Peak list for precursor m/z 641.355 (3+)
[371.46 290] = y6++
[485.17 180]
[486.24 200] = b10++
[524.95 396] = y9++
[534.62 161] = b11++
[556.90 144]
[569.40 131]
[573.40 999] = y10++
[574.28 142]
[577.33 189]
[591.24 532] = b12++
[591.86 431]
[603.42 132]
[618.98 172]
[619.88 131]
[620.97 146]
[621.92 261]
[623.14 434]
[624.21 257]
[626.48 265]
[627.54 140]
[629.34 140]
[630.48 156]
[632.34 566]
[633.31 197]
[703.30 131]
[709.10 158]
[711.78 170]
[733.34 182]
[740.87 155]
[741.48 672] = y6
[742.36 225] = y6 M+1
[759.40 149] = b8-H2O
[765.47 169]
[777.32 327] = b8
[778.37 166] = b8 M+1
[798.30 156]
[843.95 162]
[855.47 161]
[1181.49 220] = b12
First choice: AEGAHLPTPPPIPVEIQR (confidence 90%)
Matched intensity: 43%
Bond coverage: 5 of 17
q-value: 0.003
Protein match: Cuticular protein (BEMITA_LOCUS6318, A0A9P0F3F1)
Position in protein: 127-144
Order not shown by the fragments: A1-T8, P13-R18

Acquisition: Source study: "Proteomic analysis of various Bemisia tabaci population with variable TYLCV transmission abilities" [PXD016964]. Sample species: Bemisia tabaci. Sample conditions: material: whole adult insects; medium: cotton seedlings. Digestion was done with trypsin. Analysis was carried out on LTQ Orbitrap Velos. Expect fragment mass errors of up to 0.5 m/z.